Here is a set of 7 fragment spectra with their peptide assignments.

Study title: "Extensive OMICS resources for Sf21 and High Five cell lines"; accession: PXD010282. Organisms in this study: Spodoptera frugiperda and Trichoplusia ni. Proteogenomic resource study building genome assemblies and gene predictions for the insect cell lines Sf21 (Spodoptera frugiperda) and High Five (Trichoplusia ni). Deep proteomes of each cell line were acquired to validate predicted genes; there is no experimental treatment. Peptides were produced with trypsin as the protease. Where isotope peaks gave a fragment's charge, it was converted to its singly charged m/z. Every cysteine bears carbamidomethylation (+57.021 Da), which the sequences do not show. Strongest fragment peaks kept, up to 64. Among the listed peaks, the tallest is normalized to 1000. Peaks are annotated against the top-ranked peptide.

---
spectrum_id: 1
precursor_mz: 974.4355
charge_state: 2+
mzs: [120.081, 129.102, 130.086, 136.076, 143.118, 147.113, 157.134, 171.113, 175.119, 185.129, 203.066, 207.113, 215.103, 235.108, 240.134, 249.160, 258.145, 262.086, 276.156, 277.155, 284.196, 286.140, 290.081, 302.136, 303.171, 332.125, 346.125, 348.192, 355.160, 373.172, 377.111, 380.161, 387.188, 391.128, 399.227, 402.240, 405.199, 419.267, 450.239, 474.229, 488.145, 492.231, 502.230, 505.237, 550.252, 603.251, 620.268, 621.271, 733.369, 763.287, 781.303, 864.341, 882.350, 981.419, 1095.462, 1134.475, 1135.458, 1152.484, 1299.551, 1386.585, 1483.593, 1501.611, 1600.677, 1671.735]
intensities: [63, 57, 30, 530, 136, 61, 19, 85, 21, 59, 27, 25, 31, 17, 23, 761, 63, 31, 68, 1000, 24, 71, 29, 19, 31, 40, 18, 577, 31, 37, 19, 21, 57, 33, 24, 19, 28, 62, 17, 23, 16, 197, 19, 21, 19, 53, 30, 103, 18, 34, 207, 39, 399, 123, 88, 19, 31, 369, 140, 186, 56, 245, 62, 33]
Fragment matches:
b2 277.155
a2 249.160
b3 348.192
imm(Y) 136.076
y7 882.350
y10 1152.484
y13 1501.611
y6 781.303
y4 492.231
y12 1386.585
y11 1299.551
internal AV-CO 143.118
y8 981.419
y5 621.271
y9 1095.462
internal AV 171.113
internal AVD 286.140
y2 276.156
y2-H2O 258.145
imm(F) 120.081
y14 1600.677
y1 147.113
internal LA 185.129
y1-H2O 129.102
y3-H2O 387.188
y13-H2O 1483.593
y7-H2O 864.341
internal AVDS 373.172
y6-H2O 763.287
internal TCE 391.128
internal TC 262.086
y10-NH3 1135.458
internal VD 215.103
y1-NH3 130.086
internal CE 290.081
y3 405.199
internal DS 203.066
internal SF-CO 207.113
internal LAV 284.196
internal LAVD 399.227
internal CES 377.111
internal VDS 302.136
y10-H2O 1134.475
internal LA-CO 157.134
internal ESE 346.125
internal SF 235.108
Proposed sequence: YLAVDSFGNVTCESEEK, 99%
Explained intensity: 93% | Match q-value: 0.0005 | Neutral mass: 1946.856 Da | Residues whose order the peaks leave open: Y1-L2

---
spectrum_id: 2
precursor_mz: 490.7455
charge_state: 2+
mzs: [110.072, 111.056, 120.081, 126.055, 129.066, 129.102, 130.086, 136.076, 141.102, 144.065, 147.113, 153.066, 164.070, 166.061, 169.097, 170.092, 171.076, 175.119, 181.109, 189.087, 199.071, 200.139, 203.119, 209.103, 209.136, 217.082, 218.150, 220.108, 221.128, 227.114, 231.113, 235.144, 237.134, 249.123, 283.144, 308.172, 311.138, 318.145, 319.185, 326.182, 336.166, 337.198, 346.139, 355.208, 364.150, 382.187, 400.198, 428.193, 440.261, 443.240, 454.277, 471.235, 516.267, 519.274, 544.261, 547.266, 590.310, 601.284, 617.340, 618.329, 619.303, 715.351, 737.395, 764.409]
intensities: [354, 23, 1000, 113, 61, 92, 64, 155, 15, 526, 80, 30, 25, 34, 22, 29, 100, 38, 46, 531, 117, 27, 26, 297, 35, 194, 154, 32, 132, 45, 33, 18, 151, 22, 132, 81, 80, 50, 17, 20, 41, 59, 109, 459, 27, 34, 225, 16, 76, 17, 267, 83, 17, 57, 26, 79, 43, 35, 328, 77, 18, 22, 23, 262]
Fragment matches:
imm(F) 120.081
a2 189.087
y3 355.208
imm(H) 110.072
y5 617.340
internal HA 209.103
y4 454.277
y6 764.409
internal YVH 400.198
b2 217.082
imm(Y) 136.076
y2 218.150
internal VH 237.134
internal TF-CO 221.128
internal FY-CO 283.144
b2-H2O 199.071
b3-H2O 346.139
y1-H2O 129.102
internal YVHA 471.235
internal VHA 308.172
y1 147.113
internal FY 311.138
internal FYVH 547.266
y1-NH3 130.086
y3-H2O 337.198
internal HA-CO 181.109
internal TF-H2O 231.113
y2-H2O 200.139
b3 364.150
internal TF 249.123
Proposed sequence: DTFYVHAK, 99%
Explained intensity: 76% | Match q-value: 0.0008 | Neutral mass: 979.476 Da | Residues whose order the peaks leave open: D1-T2

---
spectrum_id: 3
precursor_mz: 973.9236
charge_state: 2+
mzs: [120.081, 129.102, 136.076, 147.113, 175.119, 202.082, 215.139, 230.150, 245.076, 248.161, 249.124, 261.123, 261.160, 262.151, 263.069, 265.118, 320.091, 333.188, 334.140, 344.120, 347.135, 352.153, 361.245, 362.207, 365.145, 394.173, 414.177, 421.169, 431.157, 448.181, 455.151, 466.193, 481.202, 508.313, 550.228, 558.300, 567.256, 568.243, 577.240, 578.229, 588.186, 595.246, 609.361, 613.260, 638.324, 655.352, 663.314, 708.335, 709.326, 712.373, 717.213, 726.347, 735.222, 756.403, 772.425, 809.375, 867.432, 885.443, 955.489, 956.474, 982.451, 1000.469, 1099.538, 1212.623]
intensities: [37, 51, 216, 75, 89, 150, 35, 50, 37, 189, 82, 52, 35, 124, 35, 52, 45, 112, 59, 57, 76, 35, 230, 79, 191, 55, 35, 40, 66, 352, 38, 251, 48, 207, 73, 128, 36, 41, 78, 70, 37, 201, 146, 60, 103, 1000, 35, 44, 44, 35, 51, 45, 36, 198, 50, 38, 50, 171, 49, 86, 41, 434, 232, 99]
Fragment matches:
y6 655.352
y9 1000.469
y10 1099.538
y7 756.403
y8 885.443
y5 558.300
y2 262.151
y3 333.188
y6-NH3 638.324
y11 1212.623
y1 175.119
b8-H2O 717.213
y8-H2O 867.432
internal GDM[+15.9949] 320.091
y9-H2O 982.451
b6-H2O 455.151
b2 245.076
b7 588.186
b8 735.222
internal DM[+15.9949] 263.069
Proposed sequence: DEGGGGDM[+15.9949]LVDETPPQASR, 99%
Explained intensity: 44% | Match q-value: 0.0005 | Protein: Protein mahjong (LOC118278579, A0A9R0E6Q5) | Neutral mass: 1945.833 Da | Residues whose order the peaks leave open: D1-E2, G3-D7, P15-Q16

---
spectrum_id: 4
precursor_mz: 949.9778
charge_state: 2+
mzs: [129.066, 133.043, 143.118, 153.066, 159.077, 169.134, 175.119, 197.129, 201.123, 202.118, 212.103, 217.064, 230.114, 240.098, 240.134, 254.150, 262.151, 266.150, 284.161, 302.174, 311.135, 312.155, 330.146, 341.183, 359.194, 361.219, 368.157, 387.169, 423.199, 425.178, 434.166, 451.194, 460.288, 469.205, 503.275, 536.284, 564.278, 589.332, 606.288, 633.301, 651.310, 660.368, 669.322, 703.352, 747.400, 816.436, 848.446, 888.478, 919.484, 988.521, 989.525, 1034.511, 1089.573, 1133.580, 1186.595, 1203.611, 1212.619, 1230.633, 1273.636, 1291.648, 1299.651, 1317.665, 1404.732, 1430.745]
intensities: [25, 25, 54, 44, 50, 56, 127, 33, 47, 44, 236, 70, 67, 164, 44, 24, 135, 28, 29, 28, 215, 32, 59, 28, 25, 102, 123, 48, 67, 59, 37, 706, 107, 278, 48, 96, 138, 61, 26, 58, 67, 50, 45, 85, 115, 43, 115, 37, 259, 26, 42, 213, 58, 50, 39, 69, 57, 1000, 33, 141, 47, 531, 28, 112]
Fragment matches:
y12 1230.633
b5-H2O 451.194
y13 1317.665
b5 469.205
y9 919.484
a2 212.103
b3 311.135
y10 1034.511
b2 240.098
b6-H2O 564.278
y2 262.151
y1 175.119
b4 368.157
y8 848.446
y7 747.400
y14 1430.745
y4 460.288
y3 361.219
internal AGT 230.114
b7-H2O 651.310
y5 589.332
y12-H2O 1212.619
internal PV-CO 169.134
y11 1133.580
internal GT 159.077
y6 660.368
internal LS 201.123
y13-H2O 1299.651
b7 669.322
internal PV 197.129
internal PVD 312.155
internal SPV 284.161
internal TLS 302.174
internal SPV-H2O 266.150
internal GTLS 359.194
internal AG 129.066
Proposed sequence: [-17.0265]-QQAGTLSPVDATSAEVVSR, 99%
Explained intensity: 79% | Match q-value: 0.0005 | Neutral mass: 1897.941 Da | Residues whose order the peaks leave open: Q1-Q2

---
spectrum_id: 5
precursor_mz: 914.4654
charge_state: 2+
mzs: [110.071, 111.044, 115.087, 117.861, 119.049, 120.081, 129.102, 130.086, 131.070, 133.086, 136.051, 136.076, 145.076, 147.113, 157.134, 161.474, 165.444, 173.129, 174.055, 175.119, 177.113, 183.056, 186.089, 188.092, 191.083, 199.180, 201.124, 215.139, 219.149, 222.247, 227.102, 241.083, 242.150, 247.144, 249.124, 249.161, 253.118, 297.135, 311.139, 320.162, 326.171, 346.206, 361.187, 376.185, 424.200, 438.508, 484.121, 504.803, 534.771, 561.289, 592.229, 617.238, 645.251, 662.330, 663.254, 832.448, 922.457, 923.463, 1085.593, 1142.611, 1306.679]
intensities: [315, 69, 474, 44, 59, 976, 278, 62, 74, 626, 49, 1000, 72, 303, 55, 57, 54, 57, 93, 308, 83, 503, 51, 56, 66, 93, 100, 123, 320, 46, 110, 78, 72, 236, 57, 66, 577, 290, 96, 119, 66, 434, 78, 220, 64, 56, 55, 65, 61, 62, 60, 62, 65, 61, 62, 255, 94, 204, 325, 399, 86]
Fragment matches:
imm(Y) 136.076
imm(F) 120.081
y12 1142.611
y11 1085.593
a2 219.149
y1 175.119
y8 832.448
b2 247.144
b3 376.185
y3 361.187
y5 561.289
Proposed sequence: FVEFYGPGVSALSIADR, 99%
Explained intensity: 38% | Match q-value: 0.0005 | Neutral mass: 1826.916 Da | Residues whose order the peaks leave open: F1-V2, F4-Y5, P7-V9, S10-L12, S13-I14, A15-D16

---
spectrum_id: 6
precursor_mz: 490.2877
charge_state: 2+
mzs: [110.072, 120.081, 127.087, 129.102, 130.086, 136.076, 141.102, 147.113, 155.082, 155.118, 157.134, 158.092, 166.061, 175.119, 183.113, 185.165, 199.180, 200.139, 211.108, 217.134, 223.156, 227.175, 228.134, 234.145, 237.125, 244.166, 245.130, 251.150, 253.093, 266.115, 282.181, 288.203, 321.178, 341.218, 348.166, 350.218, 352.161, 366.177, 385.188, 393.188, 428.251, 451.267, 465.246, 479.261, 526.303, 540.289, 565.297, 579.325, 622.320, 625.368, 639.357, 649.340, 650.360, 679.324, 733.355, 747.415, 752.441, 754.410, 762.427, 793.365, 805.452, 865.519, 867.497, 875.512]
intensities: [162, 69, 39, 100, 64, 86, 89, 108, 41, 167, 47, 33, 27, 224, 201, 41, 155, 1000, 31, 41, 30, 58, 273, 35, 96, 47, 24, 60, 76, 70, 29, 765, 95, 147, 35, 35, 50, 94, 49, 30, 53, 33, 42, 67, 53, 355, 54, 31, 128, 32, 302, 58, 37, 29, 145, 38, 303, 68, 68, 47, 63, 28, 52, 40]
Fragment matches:
a2 200.139
y2 288.203
y4 540.289
y6 752.441
y5 639.357
b2 228.134
y1 175.119
imm(H) 110.072
internal LL-CO 199.180
b3 341.218
internal HDI 366.177
internal HD 253.093
b7 805.452
internal LL 227.175
internal VHD 352.161
internal LVHD 465.246
internal LVH 350.218
y1-NH3 158.092
b2-NH3 211.108
y7 865.519
Proposed sequence: NLLVHDIR, 99%
Explained intensity: 60% | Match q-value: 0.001 | Neutral mass: 978.561 Da | Residues whose order the peaks leave open: H5-D6

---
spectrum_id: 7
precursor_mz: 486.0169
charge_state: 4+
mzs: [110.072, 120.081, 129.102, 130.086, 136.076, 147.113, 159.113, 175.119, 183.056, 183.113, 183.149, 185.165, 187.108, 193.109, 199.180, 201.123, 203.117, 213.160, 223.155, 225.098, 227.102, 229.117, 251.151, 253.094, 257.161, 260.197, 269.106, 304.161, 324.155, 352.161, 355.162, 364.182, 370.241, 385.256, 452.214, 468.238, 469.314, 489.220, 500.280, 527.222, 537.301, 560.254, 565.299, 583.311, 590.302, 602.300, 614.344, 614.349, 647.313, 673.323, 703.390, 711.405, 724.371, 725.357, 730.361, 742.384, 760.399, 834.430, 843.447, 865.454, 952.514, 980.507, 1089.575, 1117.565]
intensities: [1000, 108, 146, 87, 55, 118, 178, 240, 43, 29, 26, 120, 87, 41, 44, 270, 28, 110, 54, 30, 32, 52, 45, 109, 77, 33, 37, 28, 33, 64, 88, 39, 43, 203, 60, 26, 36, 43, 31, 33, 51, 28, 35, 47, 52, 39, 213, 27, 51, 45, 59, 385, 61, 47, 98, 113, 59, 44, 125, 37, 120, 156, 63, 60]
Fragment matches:
imm(H) 110.072
y6 711.405
b8 980.507
y1-H2O 129.102
b7 843.447
a8 952.514
y1 147.113
b2 253.094
b6 730.361
internal PEQ 355.162
y1-NH3 130.086
b3 352.161
a9 1089.575
internal PPEQ 452.214
b9 1117.565
internal HL-CO 223.155
internal HL 251.151
b4 489.220
b5 602.300
internal PPEQL 565.299
y2 260.197
internal PPE 324.155
internal PE 227.102
a2 225.098
y5 614.349
Proposed sequence: DHVHLQLHHLPPEQLK, 99%
Explained intensity: 51% | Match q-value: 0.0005 | Protein: Succinate dehydrogenase [ubiquinone] flavoprotein subunit, mitochondrial (LOC118271964, A0A9R0D881) | Neutral mass: 1940.038 Da | Residues whose order the peaks leave open: D1-H2, P12-Q14